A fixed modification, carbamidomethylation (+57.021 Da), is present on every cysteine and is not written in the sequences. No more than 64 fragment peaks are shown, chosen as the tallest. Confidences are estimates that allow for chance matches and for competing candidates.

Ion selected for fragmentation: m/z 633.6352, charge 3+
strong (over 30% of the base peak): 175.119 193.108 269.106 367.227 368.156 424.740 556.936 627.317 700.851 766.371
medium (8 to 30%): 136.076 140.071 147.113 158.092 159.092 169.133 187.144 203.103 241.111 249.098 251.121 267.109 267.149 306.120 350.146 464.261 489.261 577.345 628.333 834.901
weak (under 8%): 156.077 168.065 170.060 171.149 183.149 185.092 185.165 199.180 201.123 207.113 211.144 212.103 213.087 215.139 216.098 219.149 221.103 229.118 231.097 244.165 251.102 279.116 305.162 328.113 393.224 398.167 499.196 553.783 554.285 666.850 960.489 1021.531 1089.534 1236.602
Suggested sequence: TEHMFFEEDRIAAFR (confidence 0.99)
Modified residues: none
Precursor mass error: +3.0 ppm
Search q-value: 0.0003
Neutral mass: 1897.884 Da
Peak identities: 175.119 -> y(1), 393.224 -> y(3), 464.261 -> y(4), 577.345 -> y(5), 367.227 -> y(6)^2, 424.740 -> y(7)^2, 489.261 -> y(8)^2, 553.783 -> y(9)^2, 627.317 -> y(10)^2, 700.851 -> y(11)^2, 766.371 -> y(12)^2, 834.901 -> y(13)^2, 556.936 -> y(13)^3, 231.097 -> b(2), 368.156 -> b(3), 499.196 -> b(4), 158.092 -> y(1)-17, 305.162 -> y(2)-17, 960.489 -> y(8)-17, 1089.534 -> y(9)-17, 1236.602 -> y(10)-17, 213.087 -> b(2)-18, 350.146 -> b(3)-18, 203.103 -> a(2), 241.111 -> int(HM-28), 249.098 -> int(EH-18), 251.121 -> int(MF-28), 267.109 -> int(EH), 269.106 -> int(HM), 279.116 -> int(MF), 554.285 -> y(9)^2 iso1

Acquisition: The digesting enzyme was trypsin. Instrument and fragmentation method: Q Exactive, HCD.